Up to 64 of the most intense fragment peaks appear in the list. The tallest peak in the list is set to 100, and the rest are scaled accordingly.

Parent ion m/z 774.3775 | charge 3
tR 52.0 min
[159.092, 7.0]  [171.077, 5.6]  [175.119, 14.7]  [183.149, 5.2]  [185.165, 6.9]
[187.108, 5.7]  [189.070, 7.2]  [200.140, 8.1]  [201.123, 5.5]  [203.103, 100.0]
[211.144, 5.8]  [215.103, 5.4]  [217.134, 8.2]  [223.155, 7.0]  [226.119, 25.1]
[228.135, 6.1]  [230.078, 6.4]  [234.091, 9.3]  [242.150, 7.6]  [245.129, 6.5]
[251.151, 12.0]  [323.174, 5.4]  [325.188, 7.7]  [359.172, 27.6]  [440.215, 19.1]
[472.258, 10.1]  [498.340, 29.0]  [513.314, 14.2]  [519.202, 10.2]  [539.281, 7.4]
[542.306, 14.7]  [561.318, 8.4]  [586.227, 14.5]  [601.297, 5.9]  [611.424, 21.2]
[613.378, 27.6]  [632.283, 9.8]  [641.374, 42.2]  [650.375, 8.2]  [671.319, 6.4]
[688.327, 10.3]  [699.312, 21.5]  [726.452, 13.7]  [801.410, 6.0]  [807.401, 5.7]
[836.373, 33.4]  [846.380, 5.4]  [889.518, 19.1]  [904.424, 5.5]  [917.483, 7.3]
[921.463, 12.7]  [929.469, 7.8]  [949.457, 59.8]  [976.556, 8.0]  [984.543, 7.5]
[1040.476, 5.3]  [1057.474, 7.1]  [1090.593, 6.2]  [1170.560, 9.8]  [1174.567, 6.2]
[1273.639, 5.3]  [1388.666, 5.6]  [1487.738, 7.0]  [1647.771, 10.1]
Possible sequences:
1. HLPNVC(+57.02)DIPQVDVC(+57.02)PFNIPS, almost certain, 99%
Modified residues: carbamidomethylation on C6 and carbamidomethylation on C14
Bond coverage: 10 of 19
Residues the ladder does not order: H1-L2, P3-V5, C6-D7, P9-Q10, P15-I18, P19-S20
Assigned peaks:
203.10  y2
251.15  b2
561.32  b5
836.37  b7
949.46  b8
1174.57  b10
1273.64  b11
1388.67  b12
1487.74  b13
1647.77  b14
223.16  a2
921.46  a8
325.19  int(LPN)
359.17  int(PFN)
440.22  int(PQVD)
472.26  int(PFNI)
519.20  int(C(+57.02)PFN)
539.28  int(PQVDV)
586.23  int(PNVC(+57.02)D)
699.31  int(PNVC(+57.02)DI)

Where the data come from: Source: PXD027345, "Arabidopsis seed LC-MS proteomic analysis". The biological source of the sample is Arabidopsis thaliana. Sample details: strain: Columbia-0; material: germinating seeds; genotype: wild type; extract: total protein, chloroform/methanol precipitation, tryptic digest. The protein sample was treated with trypsin for digestion. The fragmentation method was HCD, and the measurements were made on Q Exactive HF.